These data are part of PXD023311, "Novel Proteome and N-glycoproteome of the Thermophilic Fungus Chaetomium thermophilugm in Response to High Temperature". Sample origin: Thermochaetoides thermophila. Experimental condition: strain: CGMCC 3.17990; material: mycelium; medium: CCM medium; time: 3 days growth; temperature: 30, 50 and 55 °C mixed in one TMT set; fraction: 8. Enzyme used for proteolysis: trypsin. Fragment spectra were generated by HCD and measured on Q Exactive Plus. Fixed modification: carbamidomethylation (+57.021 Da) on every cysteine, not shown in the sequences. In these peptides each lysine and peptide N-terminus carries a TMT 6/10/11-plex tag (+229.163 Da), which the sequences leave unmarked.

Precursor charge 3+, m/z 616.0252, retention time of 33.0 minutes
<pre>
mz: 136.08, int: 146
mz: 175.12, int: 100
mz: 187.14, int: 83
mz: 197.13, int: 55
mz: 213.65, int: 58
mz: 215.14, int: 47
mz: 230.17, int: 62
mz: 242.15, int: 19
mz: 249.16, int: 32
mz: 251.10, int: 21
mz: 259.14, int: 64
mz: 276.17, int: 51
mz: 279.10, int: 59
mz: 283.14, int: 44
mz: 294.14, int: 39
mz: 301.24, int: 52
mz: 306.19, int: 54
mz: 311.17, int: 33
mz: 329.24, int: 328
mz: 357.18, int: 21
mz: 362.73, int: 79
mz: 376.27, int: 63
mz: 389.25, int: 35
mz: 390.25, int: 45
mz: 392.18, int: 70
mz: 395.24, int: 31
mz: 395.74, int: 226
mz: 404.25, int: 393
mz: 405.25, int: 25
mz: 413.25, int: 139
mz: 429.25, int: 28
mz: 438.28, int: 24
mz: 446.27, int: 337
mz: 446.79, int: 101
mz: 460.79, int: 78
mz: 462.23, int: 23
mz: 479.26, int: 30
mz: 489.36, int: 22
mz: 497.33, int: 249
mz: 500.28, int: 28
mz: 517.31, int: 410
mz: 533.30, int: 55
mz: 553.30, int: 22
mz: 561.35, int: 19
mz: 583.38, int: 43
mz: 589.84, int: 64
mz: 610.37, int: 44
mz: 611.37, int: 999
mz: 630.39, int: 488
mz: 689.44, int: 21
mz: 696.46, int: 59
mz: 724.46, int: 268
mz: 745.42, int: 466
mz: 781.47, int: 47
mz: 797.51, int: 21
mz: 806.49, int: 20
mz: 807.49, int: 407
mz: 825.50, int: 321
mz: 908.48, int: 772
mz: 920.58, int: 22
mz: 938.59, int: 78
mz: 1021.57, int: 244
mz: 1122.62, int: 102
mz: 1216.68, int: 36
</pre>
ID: VPANLTIYDIAGLTR
Confidence in the match: confident, 99%
PTMs: only the fixed ones | Elemental formula: C81[13C]4H141N20[15N]O24 | Monoisotopic mass: 1845.0563 Da | Explained intensity: 79% | Backbone bonds with an ion: 13 of 14 | Species: Chaetomium thermophilum | Observed mass: 1845.054 Da
Assignments:
imm. Y	136.08
y1	175.12
LT-CO internal	187.14
LT-H2O internal	197.13
LT internal	215.14
intact tag	230.17
IAG internal	242.15
YD-CO internal	251.10
y2-NH3	259.14
y2	276.17
YD internal	279.10
PAN internal	283.14
a1	301.24
b1	329.24
DIAG internal	357.18
y3	389.25
IYD internal	392.18
y4-NH3	429.25
y4	446.27
b3	497.33
y5-NH3	500.28
y5	517.31
y10-NH3²⁺	553.30
a4	583.38
b4	611.37
y6	630.39
a5	696.46
b5	724.46
y7	745.42
a6	797.51
b6-H2O	807.49
b6	825.50
y8	908.48
b7-H2O	920.58
b7	938.59
y9	1021.57
y10	1122.62
b9	1216.68